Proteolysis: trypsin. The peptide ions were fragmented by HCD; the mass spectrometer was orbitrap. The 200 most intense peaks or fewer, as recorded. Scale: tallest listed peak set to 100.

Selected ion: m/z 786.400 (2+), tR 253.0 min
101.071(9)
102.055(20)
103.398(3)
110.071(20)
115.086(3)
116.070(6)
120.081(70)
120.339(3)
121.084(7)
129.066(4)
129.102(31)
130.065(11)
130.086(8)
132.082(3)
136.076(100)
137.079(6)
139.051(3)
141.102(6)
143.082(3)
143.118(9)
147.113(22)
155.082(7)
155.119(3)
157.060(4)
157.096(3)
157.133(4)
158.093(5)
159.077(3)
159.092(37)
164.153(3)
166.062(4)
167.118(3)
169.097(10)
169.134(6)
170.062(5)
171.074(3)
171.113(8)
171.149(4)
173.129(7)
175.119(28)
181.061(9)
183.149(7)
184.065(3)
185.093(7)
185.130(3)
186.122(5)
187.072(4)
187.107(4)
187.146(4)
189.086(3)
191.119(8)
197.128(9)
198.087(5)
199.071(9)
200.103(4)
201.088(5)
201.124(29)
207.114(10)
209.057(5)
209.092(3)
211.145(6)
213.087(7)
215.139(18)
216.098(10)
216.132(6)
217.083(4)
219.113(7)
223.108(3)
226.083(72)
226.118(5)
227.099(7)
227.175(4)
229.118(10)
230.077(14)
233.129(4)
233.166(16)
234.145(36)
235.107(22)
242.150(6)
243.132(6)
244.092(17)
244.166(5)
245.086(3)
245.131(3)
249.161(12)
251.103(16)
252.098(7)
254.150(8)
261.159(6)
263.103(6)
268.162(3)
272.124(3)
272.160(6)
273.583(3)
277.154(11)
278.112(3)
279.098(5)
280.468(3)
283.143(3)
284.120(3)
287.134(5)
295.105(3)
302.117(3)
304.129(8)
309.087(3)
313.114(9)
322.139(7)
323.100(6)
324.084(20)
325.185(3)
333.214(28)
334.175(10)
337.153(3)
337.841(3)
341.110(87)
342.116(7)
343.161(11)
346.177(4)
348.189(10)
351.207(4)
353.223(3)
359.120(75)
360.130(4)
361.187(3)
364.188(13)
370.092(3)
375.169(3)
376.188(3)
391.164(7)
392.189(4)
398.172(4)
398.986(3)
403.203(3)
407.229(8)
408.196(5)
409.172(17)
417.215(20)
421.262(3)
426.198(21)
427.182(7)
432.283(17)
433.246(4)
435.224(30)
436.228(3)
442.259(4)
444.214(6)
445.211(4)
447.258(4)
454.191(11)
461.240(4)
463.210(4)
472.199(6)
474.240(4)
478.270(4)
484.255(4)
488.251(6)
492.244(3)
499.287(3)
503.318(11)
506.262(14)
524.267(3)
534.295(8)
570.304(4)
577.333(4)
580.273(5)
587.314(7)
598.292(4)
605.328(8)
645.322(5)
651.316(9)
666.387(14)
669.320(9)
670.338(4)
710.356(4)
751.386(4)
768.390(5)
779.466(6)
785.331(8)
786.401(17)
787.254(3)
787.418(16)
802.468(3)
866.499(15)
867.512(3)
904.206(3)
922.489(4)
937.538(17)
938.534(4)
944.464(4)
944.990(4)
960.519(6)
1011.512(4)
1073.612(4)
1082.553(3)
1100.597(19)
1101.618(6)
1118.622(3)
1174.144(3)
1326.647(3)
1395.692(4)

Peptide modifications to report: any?
No reportable modification.

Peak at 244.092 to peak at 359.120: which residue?
That is a gap of 115.028, so it matches aspartate (D) (residue mass 115.027).

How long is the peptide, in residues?
14 amino acid residues.

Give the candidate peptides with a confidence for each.
ENDIYASLYAVVSK (prob. 99%)

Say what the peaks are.
m/z 147.113: y1
m/z 234.145: y2
m/z 333.214: y3
m/z 432.283: y4
m/z 503.318: y5
m/z 666.387: y6
m/z 779.466: y7
m/z 866.499: y8
m/z 937.538: y9
m/z 1100.597: y10
m/z 244.092: b2
m/z 359.120: b3
m/z 472.199: b4
m/z 129.102: y1-H2O
m/z 130.086: y1-NH3
m/z 216.132: y2-H2O
m/z 226.083: b2-H2O
m/z 341.110: b3-H2O
m/z 454.191: b4-H2O
m/z 102.055: a1
m/z 216.098: a2
m/z 786.401: p²⁺
m/z 143.118: int(AV-CO)
m/z 159.077: int(AS)
m/z 169.097: int(VS-H2O)
m/z 171.113: int(AV)
m/z 173.129: int(SL-CO)
m/z 187.107: int(VS)
m/z 201.124: int(SL)
m/z 207.114: int(YA-CO)
m/z 229.118: int(DI)
m/z 230.077: int(ND)
m/z 235.107: int(YA)
m/z 249.161: int(IY-CO)
m/z 254.150: int(ASL-H2O)
m/z 272.160: int(ASL)
m/z 277.154: int(IY)
m/z 304.129: int(YAS-H2O)
m/z 322.139: int(YAS)
m/z 334.175: int(YAV)
m/z 343.161: int(NDI)
m/z 346.177: int(SLY-H2O)
m/z 348.189: int(IYA)
m/z 364.188: int(SLY)
m/z 433.246: int(YAVV)
m/z 435.224: int(IYAS)
m/z 447.258: int(LYAV)
m/z 136.076: immonium Y
m/z 137.079: immonium Y+i
m/z 342.116: b3-H2O+i
m/z 436.228: int(IYAS)+i
m/z 938.534: y9+i

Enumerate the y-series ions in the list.
y1, y2, y3, y4, y5, y6, y7, y8, y9 and y10.

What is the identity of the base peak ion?
The m/z 136.076 peak is immonium Y, meaning the immonium ion of tyrosine.

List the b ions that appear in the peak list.
b2, b3 and b4.